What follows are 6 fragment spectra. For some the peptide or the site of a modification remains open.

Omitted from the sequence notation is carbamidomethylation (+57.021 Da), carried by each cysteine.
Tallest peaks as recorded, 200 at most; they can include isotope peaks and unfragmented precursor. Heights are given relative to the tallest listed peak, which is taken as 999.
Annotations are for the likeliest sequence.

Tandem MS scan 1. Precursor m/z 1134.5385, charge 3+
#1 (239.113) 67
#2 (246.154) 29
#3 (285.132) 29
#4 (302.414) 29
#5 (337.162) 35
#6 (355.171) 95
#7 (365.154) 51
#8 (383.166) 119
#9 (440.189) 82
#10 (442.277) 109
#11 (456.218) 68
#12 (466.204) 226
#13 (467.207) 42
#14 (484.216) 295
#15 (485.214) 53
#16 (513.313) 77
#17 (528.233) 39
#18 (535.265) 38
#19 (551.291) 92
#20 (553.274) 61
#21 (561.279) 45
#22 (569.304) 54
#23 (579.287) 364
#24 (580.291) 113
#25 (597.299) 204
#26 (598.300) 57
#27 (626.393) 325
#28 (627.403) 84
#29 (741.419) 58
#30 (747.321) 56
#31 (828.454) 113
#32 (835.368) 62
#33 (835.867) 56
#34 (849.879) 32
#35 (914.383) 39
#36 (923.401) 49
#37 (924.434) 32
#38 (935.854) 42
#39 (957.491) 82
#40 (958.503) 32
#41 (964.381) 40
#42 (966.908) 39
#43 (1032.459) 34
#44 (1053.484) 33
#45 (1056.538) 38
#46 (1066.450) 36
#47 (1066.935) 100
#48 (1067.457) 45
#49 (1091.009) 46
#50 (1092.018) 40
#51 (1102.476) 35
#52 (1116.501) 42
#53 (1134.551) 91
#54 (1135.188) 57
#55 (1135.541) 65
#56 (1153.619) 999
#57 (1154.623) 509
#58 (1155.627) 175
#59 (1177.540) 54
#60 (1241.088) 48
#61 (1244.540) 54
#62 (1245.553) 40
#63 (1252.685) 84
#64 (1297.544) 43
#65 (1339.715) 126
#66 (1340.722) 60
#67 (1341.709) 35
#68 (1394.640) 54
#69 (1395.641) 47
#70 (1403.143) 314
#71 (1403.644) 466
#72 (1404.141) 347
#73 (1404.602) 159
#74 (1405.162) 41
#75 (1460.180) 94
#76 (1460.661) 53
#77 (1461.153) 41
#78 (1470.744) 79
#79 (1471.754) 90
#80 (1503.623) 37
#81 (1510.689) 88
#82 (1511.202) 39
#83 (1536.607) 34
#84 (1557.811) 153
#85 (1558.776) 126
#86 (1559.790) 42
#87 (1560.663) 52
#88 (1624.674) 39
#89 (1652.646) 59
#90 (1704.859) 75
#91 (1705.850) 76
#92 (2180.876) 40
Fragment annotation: 246.15 is y2, 442.28 is y4, 513.31 is y5, 626.39 is y6, 741.42 is y7, 828.45 is y8, 957.49 is y9, 1153.62 is y11, 1252.69 is y12, 1339.72 is y13, 1470.74 is y14, 1557.81 is y15, 1704.86 is y16, 1403.14 is y26²⁺, 383.17 is b4, 484.22 is b5, 597.30 is b6, 1244.54 is b12, 1503.62 is b14, 1560.66 is b15, 1394.64 is y26-NH3²⁺, 365.15 is b4-H2O, 466.20 is b5-H2O, 579.29 is b6-H2O, 528.23 is b10-NH3²⁺, 914.38 is b17-NH3²⁺, 1066.45 is b20-H2O²⁺, 1066.94 is b20-NH3²⁺, 355.17 is a4, 456.22 is a5, 569.30 is a6, 239.11 is int. TH, 285.13 is int. HF, 467.21 is b5-H2O isotope, 580.29 is b6-H2O isotope, 598.30 is b6 isotope, 1154.62 is y11 isotope, 1155.63 is y11 2nd isotope, 1245.55 is b12 isotope, 1340.72 is y13 isotope, 1403.64 is y26²⁺ isotope, 1404.14 is y26²⁺ 2nd isotope, 1471.75 is y14 isotope, 1705.85 is y16 isotope
Peptide call: SGTHTLPVEQGDMQGHFSMSVPVESDIAPVAR with a sodium ion in place of a proton (+21.982 Da); the site is not settled
P(correct): 90%
Organism: Bos taurus

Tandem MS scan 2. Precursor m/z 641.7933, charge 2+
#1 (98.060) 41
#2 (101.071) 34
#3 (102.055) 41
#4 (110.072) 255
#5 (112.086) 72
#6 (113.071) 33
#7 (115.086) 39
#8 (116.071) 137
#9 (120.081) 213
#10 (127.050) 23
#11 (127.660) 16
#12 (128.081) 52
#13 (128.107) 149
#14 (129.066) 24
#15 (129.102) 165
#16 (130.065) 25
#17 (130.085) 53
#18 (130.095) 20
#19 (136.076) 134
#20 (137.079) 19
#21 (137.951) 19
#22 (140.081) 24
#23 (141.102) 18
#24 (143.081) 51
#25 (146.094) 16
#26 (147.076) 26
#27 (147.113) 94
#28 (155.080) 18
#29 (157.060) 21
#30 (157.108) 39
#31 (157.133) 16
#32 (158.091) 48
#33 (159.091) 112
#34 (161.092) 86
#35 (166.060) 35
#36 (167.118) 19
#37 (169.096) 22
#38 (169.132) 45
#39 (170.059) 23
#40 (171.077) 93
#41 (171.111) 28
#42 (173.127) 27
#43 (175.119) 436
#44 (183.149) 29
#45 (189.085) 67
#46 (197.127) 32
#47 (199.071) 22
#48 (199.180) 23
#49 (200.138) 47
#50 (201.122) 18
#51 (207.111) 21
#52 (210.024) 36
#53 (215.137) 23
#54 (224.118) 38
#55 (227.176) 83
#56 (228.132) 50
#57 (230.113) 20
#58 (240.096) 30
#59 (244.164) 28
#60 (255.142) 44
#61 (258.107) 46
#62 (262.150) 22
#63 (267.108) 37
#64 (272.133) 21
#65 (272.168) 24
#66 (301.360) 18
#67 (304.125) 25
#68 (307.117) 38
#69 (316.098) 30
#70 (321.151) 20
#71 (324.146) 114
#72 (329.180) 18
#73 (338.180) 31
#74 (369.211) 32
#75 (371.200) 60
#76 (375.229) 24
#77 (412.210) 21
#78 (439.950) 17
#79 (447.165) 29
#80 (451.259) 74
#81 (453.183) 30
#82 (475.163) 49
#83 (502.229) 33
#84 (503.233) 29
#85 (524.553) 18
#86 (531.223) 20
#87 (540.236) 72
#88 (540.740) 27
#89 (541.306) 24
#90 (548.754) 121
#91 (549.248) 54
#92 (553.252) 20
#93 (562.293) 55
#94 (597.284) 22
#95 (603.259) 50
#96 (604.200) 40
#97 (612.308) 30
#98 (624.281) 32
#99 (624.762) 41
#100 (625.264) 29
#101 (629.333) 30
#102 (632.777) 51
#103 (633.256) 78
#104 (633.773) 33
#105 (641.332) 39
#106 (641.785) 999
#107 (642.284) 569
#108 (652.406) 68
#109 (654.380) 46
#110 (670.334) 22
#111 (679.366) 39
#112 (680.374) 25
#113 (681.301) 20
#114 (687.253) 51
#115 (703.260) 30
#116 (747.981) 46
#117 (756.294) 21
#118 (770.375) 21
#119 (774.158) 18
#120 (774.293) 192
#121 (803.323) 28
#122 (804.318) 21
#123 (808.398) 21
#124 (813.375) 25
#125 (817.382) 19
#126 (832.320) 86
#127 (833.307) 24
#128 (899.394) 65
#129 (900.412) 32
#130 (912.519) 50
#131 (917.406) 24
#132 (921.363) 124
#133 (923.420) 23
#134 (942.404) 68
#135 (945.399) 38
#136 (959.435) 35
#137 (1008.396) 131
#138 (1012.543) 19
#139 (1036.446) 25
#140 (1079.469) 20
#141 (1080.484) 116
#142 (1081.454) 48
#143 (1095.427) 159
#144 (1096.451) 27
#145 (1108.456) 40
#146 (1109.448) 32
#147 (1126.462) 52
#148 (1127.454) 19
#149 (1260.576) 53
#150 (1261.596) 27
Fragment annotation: 175.12 is y1, 338.18 is y2, 451.26 is y3, 959.44 is y7, 548.75 is y8²⁺, 324.15 is b2, 453.18 is b3, 681.30 is b5, 832.32 is b6, 945.40 is b7, 1108.46 is b8, 157.11 is y1-H2O, 158.09 is y1-NH3, 321.15 is y2-NH3, 813.38 is y6-NH3, 942.40 is y7-NH3, 1079.47 is y8-NH3, 540.24 is y8-NH3²⁺, 804.32 is a6, 917.41 is a7, 632.78 is parent-H2O²⁺, 641.79 is parent²⁺, 102.06 is Imm-E, 110.07 is Imm-H, 112.09 is Imm-R-NH3, 136.08 is Imm-Y, 159.09 is Imm-W, 137.08 is Imm-Y isotope, 540.74 is y8-NH3²⁺ isotope, 642.28 is parent²⁺ isotope
Peptide call: WHEEVEIYR with a sodium ion in place of a proton (+21.982 Da); the site is not settled
P(correct): 90%
Organism: Bos taurus

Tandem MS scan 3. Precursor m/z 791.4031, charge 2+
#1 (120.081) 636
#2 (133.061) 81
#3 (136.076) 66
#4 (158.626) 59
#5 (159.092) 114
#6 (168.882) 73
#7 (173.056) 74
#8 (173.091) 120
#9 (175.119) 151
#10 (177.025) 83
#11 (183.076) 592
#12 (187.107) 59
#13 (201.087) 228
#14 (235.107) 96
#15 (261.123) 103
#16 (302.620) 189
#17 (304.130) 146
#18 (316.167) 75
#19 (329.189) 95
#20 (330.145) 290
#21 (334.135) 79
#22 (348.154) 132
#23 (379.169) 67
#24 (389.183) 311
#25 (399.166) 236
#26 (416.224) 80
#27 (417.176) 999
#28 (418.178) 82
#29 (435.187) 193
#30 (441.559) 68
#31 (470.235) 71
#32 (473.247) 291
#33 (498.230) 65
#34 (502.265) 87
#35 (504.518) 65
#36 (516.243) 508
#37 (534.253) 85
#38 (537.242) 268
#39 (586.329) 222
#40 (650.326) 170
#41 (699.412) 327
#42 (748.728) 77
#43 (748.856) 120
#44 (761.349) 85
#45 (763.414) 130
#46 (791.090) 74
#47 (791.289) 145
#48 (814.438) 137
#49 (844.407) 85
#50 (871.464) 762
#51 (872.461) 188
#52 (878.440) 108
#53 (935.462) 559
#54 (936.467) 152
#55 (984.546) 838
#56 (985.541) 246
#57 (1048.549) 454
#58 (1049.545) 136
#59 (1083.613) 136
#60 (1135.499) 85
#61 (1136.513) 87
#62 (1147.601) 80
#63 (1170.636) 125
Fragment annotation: 175.12 is y1, 537.24 is y5, 650.33 is y6, 763.41 is y7, 878.44 is y8, 935.46 is y9, 1048.55 is y10, 1147.60 is y11, 201.09 is b2, 348.15 is b3, 435.19 is b4, 534.25 is b5, 416.22 is y4-CH4SO, 473.25 is y5-CH4SO, 586.33 is y6-CH4SO, 699.41 is y7-CH4SO, 814.44 is y8-CH4SO, 871.46 is y9-CH4SO, 984.55 is y10-CH4SO, 1083.61 is y11-CH4SO, 183.08 is b2-H2O, 330.15 is b3-H2O, 417.18 is b4-H2O, 516.24 is b5-H2O, 173.09 is a2, 173.06 is int. GD, 187.11 is int. SV, 235.11 is int. SF, 120.08 is Imm-F, 418.18 is b4-H2O isotope, 872.46 is y9-CH4SO isotope, 936.47 is y9 isotope, 985.54 is y10-CH4SO isotope, 1049.55 is y10 isotope
Peptide call: (ac)-ASFSVLGDILGSAM(ox)R
P(correct): 90%
Theoretical neutral mass: 1580.7868 Da
Precursor error: +3.0 ppm
Bond coverage: 10 of 14
Organism: Bos taurus

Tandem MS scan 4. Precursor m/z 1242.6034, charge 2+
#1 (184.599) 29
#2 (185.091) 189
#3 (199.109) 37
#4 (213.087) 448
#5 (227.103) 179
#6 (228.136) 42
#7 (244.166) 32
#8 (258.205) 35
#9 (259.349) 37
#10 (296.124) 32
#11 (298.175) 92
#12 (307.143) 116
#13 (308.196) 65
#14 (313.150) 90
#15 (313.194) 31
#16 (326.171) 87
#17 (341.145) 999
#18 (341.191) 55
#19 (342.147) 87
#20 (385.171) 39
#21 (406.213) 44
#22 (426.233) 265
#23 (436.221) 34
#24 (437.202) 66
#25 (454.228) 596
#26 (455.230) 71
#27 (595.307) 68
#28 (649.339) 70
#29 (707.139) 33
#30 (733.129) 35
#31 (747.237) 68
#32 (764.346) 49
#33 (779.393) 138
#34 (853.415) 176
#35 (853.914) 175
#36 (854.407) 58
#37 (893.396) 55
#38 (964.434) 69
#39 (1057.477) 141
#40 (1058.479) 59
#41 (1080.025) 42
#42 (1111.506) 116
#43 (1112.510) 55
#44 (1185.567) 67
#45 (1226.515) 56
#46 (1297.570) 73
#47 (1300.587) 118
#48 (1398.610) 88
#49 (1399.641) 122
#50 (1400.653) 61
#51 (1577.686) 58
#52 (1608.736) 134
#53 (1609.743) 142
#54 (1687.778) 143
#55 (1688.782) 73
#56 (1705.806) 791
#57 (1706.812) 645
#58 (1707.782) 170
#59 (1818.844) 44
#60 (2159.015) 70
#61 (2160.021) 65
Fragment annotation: 307.14 is y2, 406.21 is y3, 649.34 is y5, 764.35 is y6, 893.40 is y7, 964.43 is y8, 1111.51 is y9, 1226.52 is y10, 1297.57 is y11, 1398.61 is y12, 1608.74 is y14, 1705.81 is y15, 853.42 is y15²⁺, 2159.02 is y19, 1080.03 is y19²⁺, 213.09 is b2, 326.17 is b3, 779.39 is b7, 1687.78 is y15-H2O, 1818.84 is b17-NH3, 185.09 is a2, 298.18 is a3, 199.11 is int. PE-CO, 227.10 is int. PE, 228.14 is int. NL, 308.20 is int. LPP, 341.15 is int. PEN, 454.23 is int. IPEN, 595.31 is int. PPLTAD, 342.15 is int. PEN isotope, 455.23 is int. IPEN isotope, 853.91 is y15²⁺ isotope, 1112.51 is y9 isotope, 1609.74 is y14 isotope, 1688.78 is y15-H2O isotope, 1706.81 is y15 isotope, 2160.02 is y19 isotope
Peptide call: (+26)-DAIPENLPPLTADFAEDKDVCK
P(correct): 80%

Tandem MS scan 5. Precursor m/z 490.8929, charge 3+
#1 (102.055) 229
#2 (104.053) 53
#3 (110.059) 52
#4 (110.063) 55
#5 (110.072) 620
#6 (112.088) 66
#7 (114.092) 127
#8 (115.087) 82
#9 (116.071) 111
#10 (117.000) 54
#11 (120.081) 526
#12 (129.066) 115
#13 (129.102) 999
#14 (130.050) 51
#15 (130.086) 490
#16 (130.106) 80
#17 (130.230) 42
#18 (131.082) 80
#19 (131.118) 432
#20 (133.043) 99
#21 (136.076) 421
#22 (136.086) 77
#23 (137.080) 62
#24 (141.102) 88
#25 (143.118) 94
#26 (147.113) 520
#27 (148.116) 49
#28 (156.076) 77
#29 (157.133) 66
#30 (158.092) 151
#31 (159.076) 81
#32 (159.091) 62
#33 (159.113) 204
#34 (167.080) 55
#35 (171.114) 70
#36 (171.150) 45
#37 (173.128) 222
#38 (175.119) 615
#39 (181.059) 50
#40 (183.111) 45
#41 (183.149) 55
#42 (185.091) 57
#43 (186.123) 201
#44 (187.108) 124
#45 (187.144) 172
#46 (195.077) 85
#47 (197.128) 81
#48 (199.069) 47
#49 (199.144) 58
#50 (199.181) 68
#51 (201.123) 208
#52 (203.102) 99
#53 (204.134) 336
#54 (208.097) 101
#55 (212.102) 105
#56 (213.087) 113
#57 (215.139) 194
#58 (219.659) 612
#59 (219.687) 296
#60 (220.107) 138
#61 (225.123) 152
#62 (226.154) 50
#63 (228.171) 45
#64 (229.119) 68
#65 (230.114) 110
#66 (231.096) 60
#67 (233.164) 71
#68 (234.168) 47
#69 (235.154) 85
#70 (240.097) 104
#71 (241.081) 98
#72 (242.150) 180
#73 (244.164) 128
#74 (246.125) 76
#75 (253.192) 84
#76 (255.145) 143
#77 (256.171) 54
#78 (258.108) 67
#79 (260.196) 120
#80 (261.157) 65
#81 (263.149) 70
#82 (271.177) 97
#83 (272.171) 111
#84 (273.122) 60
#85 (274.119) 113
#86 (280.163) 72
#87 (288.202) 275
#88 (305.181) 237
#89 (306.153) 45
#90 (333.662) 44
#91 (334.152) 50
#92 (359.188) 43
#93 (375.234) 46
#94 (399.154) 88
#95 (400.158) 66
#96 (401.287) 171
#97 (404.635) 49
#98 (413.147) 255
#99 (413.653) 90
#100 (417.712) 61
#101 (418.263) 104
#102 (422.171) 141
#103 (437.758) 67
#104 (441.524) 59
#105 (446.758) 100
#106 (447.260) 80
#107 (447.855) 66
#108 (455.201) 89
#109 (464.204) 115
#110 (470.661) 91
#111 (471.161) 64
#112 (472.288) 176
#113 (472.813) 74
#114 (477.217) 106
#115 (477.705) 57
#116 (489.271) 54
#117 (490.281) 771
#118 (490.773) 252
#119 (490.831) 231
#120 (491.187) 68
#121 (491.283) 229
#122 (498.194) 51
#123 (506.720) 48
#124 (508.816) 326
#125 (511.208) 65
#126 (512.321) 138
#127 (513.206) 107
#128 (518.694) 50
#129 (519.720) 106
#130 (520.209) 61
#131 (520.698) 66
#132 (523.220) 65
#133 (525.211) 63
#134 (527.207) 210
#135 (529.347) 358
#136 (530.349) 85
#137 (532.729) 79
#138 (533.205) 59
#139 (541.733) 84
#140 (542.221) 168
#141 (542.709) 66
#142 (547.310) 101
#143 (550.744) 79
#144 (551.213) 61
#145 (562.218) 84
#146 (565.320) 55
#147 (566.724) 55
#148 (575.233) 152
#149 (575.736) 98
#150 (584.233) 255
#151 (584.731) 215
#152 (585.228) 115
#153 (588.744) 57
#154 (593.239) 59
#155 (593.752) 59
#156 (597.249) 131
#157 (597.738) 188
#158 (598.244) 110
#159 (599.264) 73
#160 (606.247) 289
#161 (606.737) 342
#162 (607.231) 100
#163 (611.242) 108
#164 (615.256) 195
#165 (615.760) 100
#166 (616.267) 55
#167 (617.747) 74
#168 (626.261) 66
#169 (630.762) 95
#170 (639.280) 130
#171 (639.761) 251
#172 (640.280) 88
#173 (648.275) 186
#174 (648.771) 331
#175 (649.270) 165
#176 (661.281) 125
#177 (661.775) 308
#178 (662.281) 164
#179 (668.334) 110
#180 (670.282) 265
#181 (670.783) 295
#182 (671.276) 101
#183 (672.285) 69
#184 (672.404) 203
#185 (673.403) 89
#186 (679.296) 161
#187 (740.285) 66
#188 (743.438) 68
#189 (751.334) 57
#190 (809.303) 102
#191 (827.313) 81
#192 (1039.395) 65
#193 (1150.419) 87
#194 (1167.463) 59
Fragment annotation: 147.11 is y1, 204.13 is y2, 305.18 is y3, 418.26 is y4, 547.31 is y5, 550.74 is y10²⁺, 615.26 is y11²⁺, 679.30 is y12²⁺, 242.15 is b2, 129.10 is y1-H2O, 130.09 is y1-NH3, 186.12 is y2-H2O, 187.11 is y2-NH3, 201.12 is y4-NH3²⁺, 541.73 is y10-H2O²⁺, 542.22 is y10-NH3²⁺, 606.25 is y11-H2O²⁺, 670.28 is y12-H2O²⁺, 670.78 is y12-NH3²⁺, 225.12 is b2-NH3, 102.06 is Imm-E, 130.11 is y1-H2O isotope, 148.12 is y1 isotope, 615.76 is y11²⁺ isotope, 616.27 is y11²⁺ 2nd isotope
Peptide call: IQEEGTEVELTGK, carrying a calcium ion in place of two protons (+37.947 Da) at an undetermined site
P(correct): 90%
Organism: Bos taurus

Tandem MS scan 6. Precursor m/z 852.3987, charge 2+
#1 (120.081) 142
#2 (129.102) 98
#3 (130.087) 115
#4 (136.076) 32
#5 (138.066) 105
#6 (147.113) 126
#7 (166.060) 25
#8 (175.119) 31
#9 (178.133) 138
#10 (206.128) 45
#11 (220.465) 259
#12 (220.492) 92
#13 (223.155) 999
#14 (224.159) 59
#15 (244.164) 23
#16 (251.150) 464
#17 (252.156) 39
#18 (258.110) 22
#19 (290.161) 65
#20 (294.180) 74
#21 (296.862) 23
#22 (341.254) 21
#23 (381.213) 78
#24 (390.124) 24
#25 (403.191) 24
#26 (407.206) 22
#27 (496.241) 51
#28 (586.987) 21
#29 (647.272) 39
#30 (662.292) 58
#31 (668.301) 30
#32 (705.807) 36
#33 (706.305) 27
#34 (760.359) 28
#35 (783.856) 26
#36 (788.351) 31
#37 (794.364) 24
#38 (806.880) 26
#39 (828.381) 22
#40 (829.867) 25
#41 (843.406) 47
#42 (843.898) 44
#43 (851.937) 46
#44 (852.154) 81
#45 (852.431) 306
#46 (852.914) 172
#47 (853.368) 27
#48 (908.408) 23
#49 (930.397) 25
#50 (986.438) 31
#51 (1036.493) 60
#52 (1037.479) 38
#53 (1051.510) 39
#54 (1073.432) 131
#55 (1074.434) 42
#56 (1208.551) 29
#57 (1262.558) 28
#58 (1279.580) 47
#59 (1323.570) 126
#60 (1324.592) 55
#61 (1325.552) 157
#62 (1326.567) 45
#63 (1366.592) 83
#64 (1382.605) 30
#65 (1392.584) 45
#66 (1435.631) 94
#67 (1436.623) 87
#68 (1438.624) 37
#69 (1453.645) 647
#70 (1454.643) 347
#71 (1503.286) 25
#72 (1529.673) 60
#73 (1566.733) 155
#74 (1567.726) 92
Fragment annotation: 147.11 is y1, 294.18 is y2, 381.21 is y3, 496.24 is y4, 647.27 is y5, 760.36 is y6, 1036.49 is y8, 1279.58 is y10, 1366.59 is y11, 1453.65 is y12, 1566.73 is y13, 783.86 is y13²⁺, 251.15 is b2, 668.30 is b6, 1208.55 is b10, 1323.57 is b11, 662.29 is b11²⁺, 705.81 is b12²⁺, 129.10 is y1-H2O, 130.09 is y1-NH3, 1262.56 is y10-NH3, 1435.63 is y12-H2O, 407.21 is b4-H2O, 1392.58 is b12-H2O, 223.16 is a2, 843.41 is parent-H2O²⁺, 120.08 is Imm-F, 136.08 is Imm-Y, 224.16 is a2 isotope, 252.16 is b2 isotope, 706.31 is b12²⁺ isotope, 1436.62 is y12-H2O isotope, 1454.64 is y12 isotope, 1567.73 is y13 isotope
Peptide call: HISSNEYIIEDSFK and a sodium ion in place of a proton (+21.982 Da), position not fixed by the fragments
P(correct): 90%
Organism: Plasmodium falciparum

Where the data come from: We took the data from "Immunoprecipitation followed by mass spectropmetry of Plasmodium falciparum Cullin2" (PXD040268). The sample comes from Plasmodium falciparum 3D7. Sample conditions: material: asexual blood-stage parasites (saponin-isolated); extract: anti-HA immunoprecipitate. The enzyme used for digestion was trypsin. Instrument and fragmentation method: Q Exactive HF, HCD.